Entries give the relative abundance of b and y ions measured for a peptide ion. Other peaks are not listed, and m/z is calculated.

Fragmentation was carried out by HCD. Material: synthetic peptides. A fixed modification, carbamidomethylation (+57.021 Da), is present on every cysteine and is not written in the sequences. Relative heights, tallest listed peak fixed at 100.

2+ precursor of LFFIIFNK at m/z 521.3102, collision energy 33
147.113 19 y(1)
261.156 100 y(2)
408.224 71 y(3)
521.312 70 b(4)
634.392 28 y(5)
781.461 67 y(6)
928.529 15 y(7)

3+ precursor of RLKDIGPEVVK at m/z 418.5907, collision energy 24
147.113 81 y(1)
173.128 10 y(3)^2
246.181 14 y(2)
257.161 33 b(4)^2
270.192 5 b(2)
286.176 43 y(5)^2
313.703 43 b(5)^2
314.687 24 y(6)^2
342.214 10 b(6)^2
345.250 10 y(3)
371.229 10 y(7)^2
398.287 19 b(3)
455.261 29 b(8)^2
474.292 10 y(4)
504.795 100 b(9)^2
513.314 52 b(4)
554.330 71 b(10)^2
571.345 57 y(5)
626.398 14 b(5)
628.366 81 y(6)
683.420 14 b(6)
741.451 10 y(7)
1008.584 5 b(9)

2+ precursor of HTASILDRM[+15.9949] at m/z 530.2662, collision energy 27
166.053 33 y(1)
239.114 82 b(2)
310.151 6 b(3)
322.154 14 y(2)
397.183 5 b(4)
437.181 4 y(3)
510.267 4 b(5)
550.265 17 y(4)
663.349 9 y(5)
738.378 10 b(7)
750.381 28 y(6)
821.419 100 y(7)
922.466 74 y(8)

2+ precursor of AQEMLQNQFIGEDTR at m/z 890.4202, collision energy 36
175.119 10 y(1)
200.103 45 b(2)
276.167 100 y(2)
329.146 49 b(3)
391.194 12 y(3)
460.186 9 b(4)
520.236 3 y(4)
573.270 4 b(5)
577.258 42 y(5)
690.342 22 y(6)
701.329 2 b(6)
837.410 25 y(7)
965.469 13 y(8)
1079.512 33 y(9)
1090.499 1 b(9)
1207.570 25 y(10)
1320.654 17 y(11)
1451.695 7 y(12)
1580.737 4 y(13)

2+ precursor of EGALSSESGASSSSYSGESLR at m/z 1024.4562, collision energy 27
175.119 14 y(1)
187.071 9 b(2)
258.108 62 b(3)
288.203 6 y(2)
371.193 12 b(4)
375.235 26 y(3)
458.225 15 b(5)
504.278 5 y(4)
545.257 6 b(6)
561.299 26 y(5)
648.331 43 y(6)
674.299 11 b(7)
687.810 2 y(14)^2
752.332 2 y(15)^2
761.331 7 b(8)
795.848 3 y(16)^2
811.394 25 y(7)
818.353 4 b(9)
839.364 5 y(17)^2
889.390 9 b(10)
895.906 7 y(18)^2
898.427 30 y(8)
931.424 2 y(19)^2
976.422 4 b(11)
985.458 41 y(9)
1063.454 1 b(12)
1072.491 56 y(10)
1150.486 1 b(13)
1159.523 100 y(11)
1230.560 32 y(12)
1287.581 77 y(13)
1374.613 92 y(14)
1487.613 1 b(16)
1503.656 34 y(15)
1590.688 47 y(16)
1673.677 1 b(18)
1677.720 45 y(17)
1790.804 2 y(18)

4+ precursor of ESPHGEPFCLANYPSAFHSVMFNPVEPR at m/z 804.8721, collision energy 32
175.119 9 y(1)
272.172 49 y(2)
299.171 19 y(5)^2
367.659 2 b(7)^2
401.214 8 y(3)
441.193 4 b(8)^2
451.194 5 b(4)
500.283 4 y(4)
508.215 8 b(5)
521.208 32 b(9)^2
577.750 14 b(10)^2
597.336 42 y(5)
613.269 12 b(11)^2
637.258 22 b(6)
656.827 13 y(11)^2
670.290 5 b(12)^2
711.378 16 y(6)
730.361 6 y(12)^2
734.310 6 b(7)
743.334 5 b(20)^3
751.822 6 b(13)^2
765.880 3 y(13)^2
809.396 9 y(14)^2
857.922 100 y(15)^2
881.379 23 b(8)
939.454 22 y(16)^2
968.451 2 y(25)^3
989.487 21 y(8)
996.475 27 y(17)^2
1031.994 19 y(18)^2
1041.409 17 b(9)
1088.556 21 y(9)
1154.494 5 b(10)
1168.551 3 y(20)^2
1175.588 28 y(10)
1225.531 6 b(11)
1312.647 17 y(11)
1339.574 7 b(12)
1459.715 6 y(12)
1617.784 2 y(14)
1714.837 4 y(15)

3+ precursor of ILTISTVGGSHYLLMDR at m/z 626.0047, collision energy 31
175.119 21 y(1)
227.175 44 b(2)
290.146 4 y(2)
328.223 14 b(3)
421.186 11 y(3)
474.242 6 y(7)^2
534.270 12 y(4)
574.779 27 y(10)^2
624.314 28 y(11)^2
647.354 26 y(5)
674.838 22 y(12)^2
718.354 100 y(13)^2
774.896 29 y(14)^2
810.418 22 y(6)
825.419 56 y(15)^2
881.961 10 y(16)^2
947.477 12 y(7)
1034.509 6 y(8)
1091.530 13 y(9)
1148.552 54 y(10)
1247.620 15 y(11)
1348.668 4 y(12)
1435.700 14 y(13)

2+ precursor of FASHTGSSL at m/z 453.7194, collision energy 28
110.071 8 imm H
132.102 99 y(1)
219.113 26 b(2)
219.134 64 y(2)
344.656 4 b(7)^2
388.172 6 b(8)^2
443.204 17 b(4)
464.235 12 y(5)
544.251 17 b(5)
601.273 21 b(6)
688.326 100 y(7)
759.363 69 y(8)
775.337 71 b(8)